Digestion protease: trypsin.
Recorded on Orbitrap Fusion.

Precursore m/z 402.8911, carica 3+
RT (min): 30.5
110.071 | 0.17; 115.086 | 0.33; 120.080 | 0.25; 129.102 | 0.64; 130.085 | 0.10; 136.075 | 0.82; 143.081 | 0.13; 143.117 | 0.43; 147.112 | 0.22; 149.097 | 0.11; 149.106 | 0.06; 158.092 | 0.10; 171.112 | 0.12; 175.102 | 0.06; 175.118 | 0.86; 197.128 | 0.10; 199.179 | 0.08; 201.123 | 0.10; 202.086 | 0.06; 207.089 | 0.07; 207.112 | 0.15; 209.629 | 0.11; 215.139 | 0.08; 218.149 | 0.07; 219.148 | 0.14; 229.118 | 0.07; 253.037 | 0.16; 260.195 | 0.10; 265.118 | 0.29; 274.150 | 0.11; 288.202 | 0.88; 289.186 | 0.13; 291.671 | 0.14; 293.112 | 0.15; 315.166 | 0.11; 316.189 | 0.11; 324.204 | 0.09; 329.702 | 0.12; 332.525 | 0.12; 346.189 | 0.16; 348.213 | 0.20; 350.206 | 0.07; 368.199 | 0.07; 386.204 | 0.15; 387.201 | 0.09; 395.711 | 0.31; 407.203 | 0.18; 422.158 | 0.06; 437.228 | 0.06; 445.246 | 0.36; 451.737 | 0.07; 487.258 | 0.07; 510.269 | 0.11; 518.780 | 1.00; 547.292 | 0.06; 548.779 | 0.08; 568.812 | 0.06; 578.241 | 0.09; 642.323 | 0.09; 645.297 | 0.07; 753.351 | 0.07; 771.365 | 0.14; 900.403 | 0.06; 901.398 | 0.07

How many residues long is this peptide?
10 amino acid residues.

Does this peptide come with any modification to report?
No, none.

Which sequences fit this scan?
AVFVKDESRR (0.99)

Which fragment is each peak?
175.118 → y1
209.629 → y3++
547.292 → y4
274.150 → y4++
395.711 → y6++
445.246 → y7++
518.780 → y8++
346.189 → y8+++
171.112 → b2
158.092 → y1-NH3
645.297 → y5-NH3
387.201 → y6-NH3++
510.269 → y8-NH3++
386.204 → b7-H2O++
143.117 → a2
120.080 → F immonium